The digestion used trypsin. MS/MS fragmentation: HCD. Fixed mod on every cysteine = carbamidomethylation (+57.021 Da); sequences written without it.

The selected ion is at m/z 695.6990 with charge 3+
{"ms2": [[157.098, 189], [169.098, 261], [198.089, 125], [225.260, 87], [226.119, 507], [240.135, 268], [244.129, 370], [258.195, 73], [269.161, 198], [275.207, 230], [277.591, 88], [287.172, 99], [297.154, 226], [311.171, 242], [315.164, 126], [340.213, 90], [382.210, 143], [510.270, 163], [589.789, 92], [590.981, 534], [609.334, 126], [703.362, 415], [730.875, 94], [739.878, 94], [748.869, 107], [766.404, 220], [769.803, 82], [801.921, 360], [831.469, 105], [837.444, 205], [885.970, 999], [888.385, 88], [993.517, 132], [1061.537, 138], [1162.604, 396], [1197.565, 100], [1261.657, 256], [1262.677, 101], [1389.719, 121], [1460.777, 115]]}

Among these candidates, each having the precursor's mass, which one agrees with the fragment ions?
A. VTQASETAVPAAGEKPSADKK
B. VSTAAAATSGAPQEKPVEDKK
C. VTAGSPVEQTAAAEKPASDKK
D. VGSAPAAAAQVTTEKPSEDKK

VGSAPAAAAQVTTEKPSEDKK, labeled D.

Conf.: 0.99
Ion assignments: 275.207 [y(2)]; 703.362 [y(6)]; 831.469 [y(7)]; 1061.537 [y(9)]; 1162.604 [y(10)]; 1261.657 [y(11)]; 1389.719 [y(12)]; 1460.777 [y(13)]; 730.875 [y(13)^2]; 766.404 [y(14)^2]; 801.921 [y(15)^2]; 837.444 [y(16)^2]; 885.970 [y(17)^2]; 993.517 [y(20)^2]; 157.098 [b(2)]; 244.129 [b(3)]; 315.164 [b(4)]; 226.119 [b(3)-18]; 297.154 [b(4)-18]; 287.172 [a(4)]; 169.098 [internal AP]; 240.135 [internal APA]; 311.171 [internal APAA]; 382.210 [internal PAAAA]; 510.270 [internal PAAAAQ]